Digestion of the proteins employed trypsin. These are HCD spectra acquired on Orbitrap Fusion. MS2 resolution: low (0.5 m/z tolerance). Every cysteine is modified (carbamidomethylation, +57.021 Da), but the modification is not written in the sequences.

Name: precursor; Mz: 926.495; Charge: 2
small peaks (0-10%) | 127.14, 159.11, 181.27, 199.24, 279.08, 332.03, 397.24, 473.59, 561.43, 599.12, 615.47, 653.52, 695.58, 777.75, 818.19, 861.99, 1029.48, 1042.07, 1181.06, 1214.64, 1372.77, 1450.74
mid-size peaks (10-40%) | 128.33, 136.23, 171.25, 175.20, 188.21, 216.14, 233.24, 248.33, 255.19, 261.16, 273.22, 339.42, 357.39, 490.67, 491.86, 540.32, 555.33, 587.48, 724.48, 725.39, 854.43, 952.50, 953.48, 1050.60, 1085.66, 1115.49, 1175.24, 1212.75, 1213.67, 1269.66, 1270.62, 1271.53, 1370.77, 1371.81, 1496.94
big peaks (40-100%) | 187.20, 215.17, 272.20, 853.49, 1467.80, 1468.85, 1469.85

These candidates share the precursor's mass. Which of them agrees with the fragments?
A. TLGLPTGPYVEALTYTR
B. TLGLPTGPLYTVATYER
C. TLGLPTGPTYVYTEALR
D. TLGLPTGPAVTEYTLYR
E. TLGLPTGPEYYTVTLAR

A

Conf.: firm
Peak identities:
136.23 → Y immonium
175.20 → y1
187.20 → a2
215.17 → b2
255.19 → b3-NH3
272.20 → b3
540.32 → y4
555.33 → a6
653.52 → y5
724.48 → y6
725.39 → y6 isotope
853.49 → y7
854.43 → y7 isotope
952.50 → y8
953.48 → y8 isotope
1115.49 → y9
1212.75 → y10
1269.66 → y11
1370.77 → y12
1450.74 → y13-NH3
1467.80 → y13